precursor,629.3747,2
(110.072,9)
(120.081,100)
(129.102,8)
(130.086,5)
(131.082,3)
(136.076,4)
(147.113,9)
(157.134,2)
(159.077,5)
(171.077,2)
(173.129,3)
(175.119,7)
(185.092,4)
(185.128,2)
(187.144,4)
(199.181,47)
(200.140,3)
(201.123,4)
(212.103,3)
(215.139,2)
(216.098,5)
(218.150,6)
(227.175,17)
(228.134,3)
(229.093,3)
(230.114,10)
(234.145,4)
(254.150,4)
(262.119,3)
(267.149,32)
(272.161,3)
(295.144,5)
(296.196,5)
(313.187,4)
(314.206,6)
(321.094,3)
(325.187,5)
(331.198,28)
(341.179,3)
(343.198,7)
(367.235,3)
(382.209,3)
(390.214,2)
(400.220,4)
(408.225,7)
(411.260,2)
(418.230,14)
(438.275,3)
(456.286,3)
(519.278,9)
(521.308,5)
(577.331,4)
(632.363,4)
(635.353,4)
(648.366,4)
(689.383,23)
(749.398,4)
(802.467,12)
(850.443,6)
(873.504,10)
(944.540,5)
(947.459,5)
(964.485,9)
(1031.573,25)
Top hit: LLSAALGLTSPSK
ID confidence: confident
Lower-ranked matches: none
Mods: none
Error: +0.7 ppm
Backbone bonds with an ion: 11 of 12
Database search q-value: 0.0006
Stretches of unproven order: none
Matched peaks: y1 at 147.113, y2 at 234.145, y3 at 331.198, y4 at 418.230, y5 at 519.278, y6 at 632.363, y7 at 689.383, y8 at 802.467, y9 at 873.504, y10 at 944.540, y11 at 1031.573, b2 at 227.175, b3 at 314.206, b5 at 456.286, y1-H2O at 129.102, y1-NH3 at 130.086, y3-H2O at 313.187, y4-H2O at 400.220, b3-H2O at 296.196, b4-H2O at 367.235, b5-H2O at 438.275, a2 at 199.181, int(SA-CO) at 131.082, int(AL-CO) at 157.134, int(SA) at 159.077, int(LS-CO) at 173.129, int(SP) at 185.092, int(AL) at 185.128, int(LT-CO) at 187.144, int(LS) at 201.123, int(SAA-H2O) at 212.103, int(LT) at 215.139, int(SAA) at 230.114, int(LSA-H2O) at 254.150, int(LSA) at 272.161, int(LSAA) at 343.198

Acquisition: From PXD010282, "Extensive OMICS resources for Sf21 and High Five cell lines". The study's record names Spodoptera frugiperda and Trichoplusia ni. Sample conditions: strain: Sf21; material: cells; extract: tryptic peptides, high pH reversed-phase prefractionated; method: MaxQuant Andromeda peak list, HCD FTMS. The proteins had been digested by trypsin. The software merged each recognised isotope cluster into one peak at charge 1.